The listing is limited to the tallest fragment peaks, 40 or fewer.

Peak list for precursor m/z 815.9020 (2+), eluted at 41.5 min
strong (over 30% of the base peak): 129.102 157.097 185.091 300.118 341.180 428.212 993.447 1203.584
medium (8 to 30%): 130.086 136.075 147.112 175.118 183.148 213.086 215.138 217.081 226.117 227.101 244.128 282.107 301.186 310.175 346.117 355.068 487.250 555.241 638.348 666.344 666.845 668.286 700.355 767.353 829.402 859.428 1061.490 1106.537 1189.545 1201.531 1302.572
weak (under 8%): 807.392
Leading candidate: SPDKPLPEVNDEYK (prob. 99%)
Mods: none
Bonds covered: 9 of 13
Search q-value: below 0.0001
Species: Sparus aurata
Order not shown by the fragments: S1-P2, P7-E8, N10-E12
Peak assignments: 129.102 -> y1-H2O, 130.086 -> y1-NH3, 136.075 -> imm(Y), 147.112 -> y1, 157.097 -> a2, 185.091 -> b2, 213.086 -> int PD, 227.101 -> int PE, 244.128 -> int DK, 282.107 -> b3-H2O, 300.118 -> b3, 310.175 -> y2, 341.180 -> int PDK, 428.212 -> b4, 555.241 -> int PEVND, 638.348 -> b6, 666.344 -> y11²⁺, 666.845 -> y11²⁺ iso1, 668.286 -> y5, 767.353 -> y6, 807.392 -> precursor-NH3²⁺, 993.447 -> y8, 1106.537 -> y9, 1203.584 -> y10
Looks chimeric with: DTLTDEQEGGVGEGPK/2 at m/z 816.37, with 217.081 -> b2, 301.186 -> y3, 487.250 -> y5, 700.355 -> y8, 829.402 -> y9, 1201.531 -> y12, 1302.572 -> y13

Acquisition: Sampled organism(s): Sparus aurata. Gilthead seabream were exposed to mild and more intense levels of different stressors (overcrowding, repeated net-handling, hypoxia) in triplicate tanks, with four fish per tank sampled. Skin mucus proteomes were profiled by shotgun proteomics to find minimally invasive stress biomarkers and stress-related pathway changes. The sample: material: skin mucus; treatment: hypoxia. Digestion enzyme: trypsin. The peptides were measured on Q Exactive.